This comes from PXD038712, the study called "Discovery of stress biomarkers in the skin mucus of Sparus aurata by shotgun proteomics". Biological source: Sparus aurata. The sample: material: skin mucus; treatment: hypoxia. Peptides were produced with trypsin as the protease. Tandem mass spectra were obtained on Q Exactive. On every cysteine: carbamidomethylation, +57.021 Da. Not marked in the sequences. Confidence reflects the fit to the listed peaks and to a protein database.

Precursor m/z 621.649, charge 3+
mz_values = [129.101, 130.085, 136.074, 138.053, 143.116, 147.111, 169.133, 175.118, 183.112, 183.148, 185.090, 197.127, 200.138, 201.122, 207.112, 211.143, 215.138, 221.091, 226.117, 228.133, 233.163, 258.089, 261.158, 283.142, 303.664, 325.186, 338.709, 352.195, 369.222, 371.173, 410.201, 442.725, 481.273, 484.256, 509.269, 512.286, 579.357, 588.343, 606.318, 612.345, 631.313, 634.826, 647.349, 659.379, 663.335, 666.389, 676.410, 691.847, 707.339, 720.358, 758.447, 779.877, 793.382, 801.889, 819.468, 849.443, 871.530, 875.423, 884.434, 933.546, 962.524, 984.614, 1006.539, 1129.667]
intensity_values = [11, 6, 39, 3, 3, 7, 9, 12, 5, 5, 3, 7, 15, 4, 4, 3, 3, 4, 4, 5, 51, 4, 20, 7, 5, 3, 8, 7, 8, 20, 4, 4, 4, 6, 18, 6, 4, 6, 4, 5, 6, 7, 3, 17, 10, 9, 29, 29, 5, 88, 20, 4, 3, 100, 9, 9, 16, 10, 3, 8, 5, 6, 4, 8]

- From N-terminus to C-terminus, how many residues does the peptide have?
  A total of 19 residues.

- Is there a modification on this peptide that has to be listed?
  No modification to report.

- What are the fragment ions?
  175.118 → y_1 +R
369.222 → y_3 +PP
666.389 → y_6 +PVT
512.286 → y_10++
606.318 → y_12++ +GM
634.826 → y_13++ +G
663.335 → y_14++ +G
691.847 → y_15++ +G
720.358 → y_16++ +G
801.889 → y_17++ +Y
875.423 → y_18++ +F
261.158 → b_2 +LF
352.195 → y_3-NH3
325.186 → y_6-NH3++
1006.539 → y_10-NH3
793.382 → y_17-NH3++
233.163 → a_2
169.133 → int. PV-CO
183.112 → int. VT-H2O
197.127 → int. PV
201.122 → int. VT
221.091 → int. YG
136.074 → immonium Y

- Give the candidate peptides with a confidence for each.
  LFYGGGGGMGSGRPVTPPR (very high, 99%)

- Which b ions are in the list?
  b2.

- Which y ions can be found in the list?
  y1, y3, y6, y10, y12, y13, y14, y15, y16, y17 and y18.